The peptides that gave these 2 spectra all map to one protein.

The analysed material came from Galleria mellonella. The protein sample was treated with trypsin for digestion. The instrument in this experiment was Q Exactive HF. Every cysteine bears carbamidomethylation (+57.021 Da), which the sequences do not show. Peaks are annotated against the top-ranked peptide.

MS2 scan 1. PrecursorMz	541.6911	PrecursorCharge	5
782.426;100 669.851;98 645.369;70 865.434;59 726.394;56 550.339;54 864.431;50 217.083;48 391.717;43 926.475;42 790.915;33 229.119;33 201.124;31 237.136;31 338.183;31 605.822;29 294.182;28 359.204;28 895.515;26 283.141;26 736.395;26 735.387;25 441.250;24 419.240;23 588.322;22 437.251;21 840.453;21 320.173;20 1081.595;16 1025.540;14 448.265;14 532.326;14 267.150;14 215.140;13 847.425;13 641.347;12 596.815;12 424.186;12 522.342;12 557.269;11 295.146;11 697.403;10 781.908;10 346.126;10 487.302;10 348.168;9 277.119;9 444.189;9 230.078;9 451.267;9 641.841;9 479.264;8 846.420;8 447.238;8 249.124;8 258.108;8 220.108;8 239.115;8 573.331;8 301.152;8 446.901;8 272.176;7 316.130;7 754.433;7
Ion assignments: {"359.204": "y3 +PSR", "487.302": "y4 +K", "645.369": "y6 +GT", "782.426": "y7 +H", "391.717": "y7++", "895.515": "y8 +I", "448.265": "y8++", "1081.595": "y9 +W", "605.822": "y10++ +E", "641.347": "y11++ +A", "669.851": "y12++ +G", "446.901": "y12+++", "726.394": "y13++ +L", "790.915": "y14++ +E", "840.453": "y15++ +V", "237.136": "b2 +VH", "338.183": "b3 +T", "437.251": "b4 +V", "550.339": "b5 +L", "697.403": "b6 +F", "754.433": "b7 +G", "926.475": "b9 +DG", "1025.540": "b10 +V", "596.815": "y10-H2O++", "781.908": "y14-H2O++", "320.173": "b3-H2O", "419.240": "b4-H2O", "532.326": "b5-H2O", "522.342": "a5", "201.124": "TV internal", "229.119": "VE internal", "230.078": "GDG internal", "239.115": "HT internal", "258.108": "GAE internal", "316.130": "EW internal", "444.189": "GAEW internal", "451.267": "HTVL internal", "447.238": "y12+++ iso1"}
Possible identities:
1) VHTVLFGDGVVELGAEWIHGTKPSR (99%)

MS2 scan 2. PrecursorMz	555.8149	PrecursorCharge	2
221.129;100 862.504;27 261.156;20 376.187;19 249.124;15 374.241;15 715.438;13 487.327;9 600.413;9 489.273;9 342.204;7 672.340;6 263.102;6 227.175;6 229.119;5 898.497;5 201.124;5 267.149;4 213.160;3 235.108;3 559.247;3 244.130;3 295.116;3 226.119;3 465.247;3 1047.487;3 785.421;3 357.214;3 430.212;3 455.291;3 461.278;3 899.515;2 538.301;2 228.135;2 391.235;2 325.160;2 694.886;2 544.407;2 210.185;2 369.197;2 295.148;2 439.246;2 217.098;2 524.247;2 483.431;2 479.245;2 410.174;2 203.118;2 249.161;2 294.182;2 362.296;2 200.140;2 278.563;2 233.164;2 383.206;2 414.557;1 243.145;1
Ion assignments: {"261.156": "y2 +NK", "374.241": "y3 +L", "487.327": "y4 +L", "600.413": "y5 +I", "715.438": "y6 +D", "862.504": "y7 +F", "249.124": "b2 +TF", "243.145": "y2-H2O", "244.130": "y2-NH3", "357.214": "y3-NH3", "221.129": "a2", "200.140": "LN-CO internal", "201.124": "DI-CO internal", "227.175": "IL internal", "228.135": "LN internal", "229.119": "DI internal", "235.108": "FD-CO internal", "263.102": "FD internal", "267.149": "FF-CO internal", "295.148": "FF internal", "342.204": "DIL internal", "376.187": "FDI internal", "410.174": "FFD internal", "455.291": "DILL internal", "489.273": "FDIL internal"}
Possible identities:
1) TFFDILLNK (99%)

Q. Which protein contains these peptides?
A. Spermine oxidase-like isoform X1 (LOC113510349, A0ABM3MB18).

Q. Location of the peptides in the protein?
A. VHTVLFGDGVVELGAEWIHGTKPSR (83-107), TFFDILLNK (235-243).

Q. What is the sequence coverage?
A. Coverage 7% (34/504 residues).